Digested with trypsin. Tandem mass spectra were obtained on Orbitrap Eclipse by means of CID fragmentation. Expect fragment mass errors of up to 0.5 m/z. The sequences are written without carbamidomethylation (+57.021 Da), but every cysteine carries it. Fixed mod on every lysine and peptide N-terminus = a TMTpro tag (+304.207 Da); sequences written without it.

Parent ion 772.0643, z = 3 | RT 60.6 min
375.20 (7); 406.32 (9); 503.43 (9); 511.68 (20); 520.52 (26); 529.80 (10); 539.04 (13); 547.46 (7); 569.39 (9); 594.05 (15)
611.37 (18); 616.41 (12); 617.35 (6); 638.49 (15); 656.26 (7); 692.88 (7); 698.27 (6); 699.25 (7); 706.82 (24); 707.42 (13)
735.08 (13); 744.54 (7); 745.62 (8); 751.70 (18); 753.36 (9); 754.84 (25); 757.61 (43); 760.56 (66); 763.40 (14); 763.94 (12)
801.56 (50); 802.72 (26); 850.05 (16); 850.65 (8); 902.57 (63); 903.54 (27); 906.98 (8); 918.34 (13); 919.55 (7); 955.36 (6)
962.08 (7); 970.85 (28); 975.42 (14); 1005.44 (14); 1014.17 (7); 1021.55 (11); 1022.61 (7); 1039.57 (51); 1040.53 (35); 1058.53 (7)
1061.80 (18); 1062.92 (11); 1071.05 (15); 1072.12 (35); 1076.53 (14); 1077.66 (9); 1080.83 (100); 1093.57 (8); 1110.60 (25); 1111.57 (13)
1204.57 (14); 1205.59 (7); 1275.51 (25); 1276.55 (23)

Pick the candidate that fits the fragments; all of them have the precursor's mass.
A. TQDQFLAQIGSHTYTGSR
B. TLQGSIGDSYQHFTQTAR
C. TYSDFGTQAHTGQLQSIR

Final answer: C, TYSDFGTQAHTGQLQSIR. Series b and y, matched ions: 2 for A, 3 for B and 24 for C.

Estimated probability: 0.99
Explained peaks: 902.57: y8, 1039.57: y9, 801.56: y7, 757.61: b11²⁺, 1040.53: y9 M+1, 970.85: b15²⁺, 903.54: y8 M+1, 520.52: y9²⁺, 802.72: y7 M+1, 1275.51: b9, 1110.60: y10, 706.82: b10²⁺, 1276.55: b9 M+1, 850.05: b13²⁺, 638.49: b9²⁺ or b3-H2O, 1204.57: b8, 1076.53: b7, 975.42: b6, 918.34: b5, 1111.57: y10 M+1, 616.41: y5, 1077.66: b7 M+1, 569.39: b2, 406.32: b1, 503.43: y4, 753.36: b4-H2O, 1093.57: y10-NH3, 699.25: y13²⁺, 1058.53: b7-H2O, 744.54: y6, 656.26: b3, 1014.17: b16²⁺, 375.20: y3, 1205.59: b8 M+1, 617.35: y5 M+1, 955.36: y17²⁺